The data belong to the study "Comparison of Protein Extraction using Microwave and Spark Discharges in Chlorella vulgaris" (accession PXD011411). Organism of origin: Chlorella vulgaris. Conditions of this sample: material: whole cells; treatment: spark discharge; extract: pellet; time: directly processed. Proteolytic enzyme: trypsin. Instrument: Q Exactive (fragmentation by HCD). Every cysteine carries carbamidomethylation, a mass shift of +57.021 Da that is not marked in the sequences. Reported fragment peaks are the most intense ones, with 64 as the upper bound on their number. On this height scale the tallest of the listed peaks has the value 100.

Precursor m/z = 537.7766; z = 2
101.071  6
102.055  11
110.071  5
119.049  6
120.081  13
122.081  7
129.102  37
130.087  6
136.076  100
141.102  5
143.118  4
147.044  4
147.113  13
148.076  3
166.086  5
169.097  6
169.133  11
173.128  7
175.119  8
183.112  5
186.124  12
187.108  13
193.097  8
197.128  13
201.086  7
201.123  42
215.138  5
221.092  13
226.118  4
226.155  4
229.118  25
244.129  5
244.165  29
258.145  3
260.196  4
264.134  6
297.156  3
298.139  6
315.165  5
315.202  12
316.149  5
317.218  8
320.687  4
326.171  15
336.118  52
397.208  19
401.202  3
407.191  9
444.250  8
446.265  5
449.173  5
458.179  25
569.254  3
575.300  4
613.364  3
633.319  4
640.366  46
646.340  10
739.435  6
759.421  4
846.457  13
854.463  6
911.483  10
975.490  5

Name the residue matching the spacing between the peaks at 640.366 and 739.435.
The observed gap, 99.069, agrees with the residue mass of valine (V), 99.068.

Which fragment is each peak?
  147.113 y1 +K
  244.165 y2 +P
  315.202 y3 +A
  444.250 y4 +E
  640.366 y6 +PV
  320.687 y6++
  739.435 y7 +V
  854.463 y8 +D
  911.483 y9 +G
  221.092 b2 +YG
  336.118 b3 +D
  129.102 y1-H2O
  130.087 y1-NH3
  226.155 y2-H2O
  193.097 a2
  141.102 internal AP-CO
  169.097 internal AP
  169.133 internal VP-CO
  197.128 internal VP
  201.086 internal EA
  298.139 internal EAP
  326.171 internal PVE
  397.208 internal PVEA
  102.055 imm. E
  136.076 imm. Y

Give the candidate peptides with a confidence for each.
1. YGDVPVEAPK: 99%
Probable second peptide in the scan: VESLAEEGKI, charge 2, m/z 537.79; its peaks: b2 229.118, y2 260.196, b3 316.149, y3 317.218, y5 575.300, y6 646.340, y7 759.421, y8 846.457